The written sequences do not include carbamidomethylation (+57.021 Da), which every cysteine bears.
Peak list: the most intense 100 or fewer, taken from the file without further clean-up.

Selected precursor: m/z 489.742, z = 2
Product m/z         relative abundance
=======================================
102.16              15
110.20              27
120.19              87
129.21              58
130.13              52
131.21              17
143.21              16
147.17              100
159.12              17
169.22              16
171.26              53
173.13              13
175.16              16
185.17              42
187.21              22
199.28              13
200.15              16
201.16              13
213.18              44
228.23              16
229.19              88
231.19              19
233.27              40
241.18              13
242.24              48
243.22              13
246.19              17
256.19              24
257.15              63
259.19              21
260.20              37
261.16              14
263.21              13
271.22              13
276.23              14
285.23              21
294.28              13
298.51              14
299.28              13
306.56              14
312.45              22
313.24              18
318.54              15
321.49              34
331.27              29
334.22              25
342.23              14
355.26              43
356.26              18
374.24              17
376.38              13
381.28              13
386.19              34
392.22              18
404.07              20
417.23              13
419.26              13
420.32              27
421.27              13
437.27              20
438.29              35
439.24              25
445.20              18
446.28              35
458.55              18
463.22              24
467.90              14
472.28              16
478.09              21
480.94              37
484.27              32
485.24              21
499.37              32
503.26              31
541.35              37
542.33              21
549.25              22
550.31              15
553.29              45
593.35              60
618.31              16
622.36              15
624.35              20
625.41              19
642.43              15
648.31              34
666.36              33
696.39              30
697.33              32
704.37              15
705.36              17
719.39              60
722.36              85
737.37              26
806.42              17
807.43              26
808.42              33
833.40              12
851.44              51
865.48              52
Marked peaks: [(147.17, "y1 +K"), (260.20, "y2 +I"), (331.27, "y3 +A"), (446.28, "y4 +D"), (593.35, "y5 +F"), (722.36, "y6 +E"), (851.44, "y7 +E"), (257.15, "b2 +(+26)-TE"), (386.19, "b3 +E"), (648.31, "b5 +FD"), (719.39, "b6 +A"), (242.24, "y2-H2O"), (704.37, "y6-H2O"), (705.36, "y6-NH3"), (833.40, "y7-H2O"), (229.19, "a2"), (480.94, "precursor-H2O++"), (120.19, "F immonium")]
Peptide matches:
- (+26)-TEEFDAIK (confidence 0.85)
Theoretical neutral mass: 977.4706 Da | Explained intensity: 32% | Bonds covered: 7 of 7 | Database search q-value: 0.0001 | Neutral mass: 977.469 Da

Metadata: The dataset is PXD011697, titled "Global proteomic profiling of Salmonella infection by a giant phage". Sample organism: Salmonella phage SPN3US. The sample: material: cells; medium: M9CA medium with glucose. The protein sample was treated with trypsin for digestion. What were the spectra measured on? Orbitrap Fusion Lumos. The fragment scans are low resolution (about ±0.5 m/z).